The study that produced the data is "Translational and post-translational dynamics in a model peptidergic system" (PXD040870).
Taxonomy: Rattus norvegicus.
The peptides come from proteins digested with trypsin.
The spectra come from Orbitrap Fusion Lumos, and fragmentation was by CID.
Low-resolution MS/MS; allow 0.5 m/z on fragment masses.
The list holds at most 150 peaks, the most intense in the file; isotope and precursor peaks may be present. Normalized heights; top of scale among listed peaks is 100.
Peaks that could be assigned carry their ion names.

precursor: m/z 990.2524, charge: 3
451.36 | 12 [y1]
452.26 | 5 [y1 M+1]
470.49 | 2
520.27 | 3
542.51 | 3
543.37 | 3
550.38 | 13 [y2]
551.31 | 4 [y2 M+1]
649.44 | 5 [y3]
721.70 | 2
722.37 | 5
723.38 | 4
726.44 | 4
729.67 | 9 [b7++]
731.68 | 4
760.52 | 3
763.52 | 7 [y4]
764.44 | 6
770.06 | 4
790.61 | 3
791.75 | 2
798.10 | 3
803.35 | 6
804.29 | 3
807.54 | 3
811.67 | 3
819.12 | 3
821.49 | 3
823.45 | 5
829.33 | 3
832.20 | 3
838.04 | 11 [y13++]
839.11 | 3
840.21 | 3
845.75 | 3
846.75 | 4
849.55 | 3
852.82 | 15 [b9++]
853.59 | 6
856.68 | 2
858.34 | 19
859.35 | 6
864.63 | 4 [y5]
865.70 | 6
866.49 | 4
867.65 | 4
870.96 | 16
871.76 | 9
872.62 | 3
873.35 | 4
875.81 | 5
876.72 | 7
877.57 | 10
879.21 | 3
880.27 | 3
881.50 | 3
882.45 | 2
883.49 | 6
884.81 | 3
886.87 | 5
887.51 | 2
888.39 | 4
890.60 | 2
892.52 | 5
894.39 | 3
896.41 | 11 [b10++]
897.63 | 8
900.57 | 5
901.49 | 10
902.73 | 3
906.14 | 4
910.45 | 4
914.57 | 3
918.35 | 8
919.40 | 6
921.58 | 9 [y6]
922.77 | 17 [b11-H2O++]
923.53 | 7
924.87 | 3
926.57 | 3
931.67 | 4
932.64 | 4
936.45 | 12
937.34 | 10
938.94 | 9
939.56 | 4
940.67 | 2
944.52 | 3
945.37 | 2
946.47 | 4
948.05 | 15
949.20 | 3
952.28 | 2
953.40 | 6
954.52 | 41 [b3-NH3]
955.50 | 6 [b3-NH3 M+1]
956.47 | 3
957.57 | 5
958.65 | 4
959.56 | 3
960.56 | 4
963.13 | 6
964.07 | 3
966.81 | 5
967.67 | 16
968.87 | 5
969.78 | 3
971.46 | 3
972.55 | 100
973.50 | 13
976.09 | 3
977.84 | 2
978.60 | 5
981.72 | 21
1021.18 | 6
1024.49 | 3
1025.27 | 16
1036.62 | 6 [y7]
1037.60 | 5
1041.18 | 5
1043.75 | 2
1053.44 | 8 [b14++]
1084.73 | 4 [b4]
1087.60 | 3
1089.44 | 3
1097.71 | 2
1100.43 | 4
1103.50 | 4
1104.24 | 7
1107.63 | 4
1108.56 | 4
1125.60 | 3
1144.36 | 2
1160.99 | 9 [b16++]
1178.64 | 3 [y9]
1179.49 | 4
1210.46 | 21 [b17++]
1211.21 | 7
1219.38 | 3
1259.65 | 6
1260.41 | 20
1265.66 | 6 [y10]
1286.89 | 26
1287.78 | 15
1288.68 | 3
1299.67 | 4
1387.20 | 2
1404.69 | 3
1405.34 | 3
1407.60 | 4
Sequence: (tmtpro)-K(tmtpro)FSLPLYFVSAADGTNVVK(tmtpro) - 99%
Elemental formula: C121[13C]21H225N25[15N]6O36; Calculated monoisotopic mass: 2967.7255 Da; Precursor error: +3.3 ppm; Backbone bonds with an ion: 12 of 18; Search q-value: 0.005; From protein: RAB, member of RAS oncogene family like 2 (Rabl2, A0A0G2QC52); Residues: 178-196; Organism: Rattus norvegicus; Stretches of unproven order: K1-L4, P5-L6, F8-V9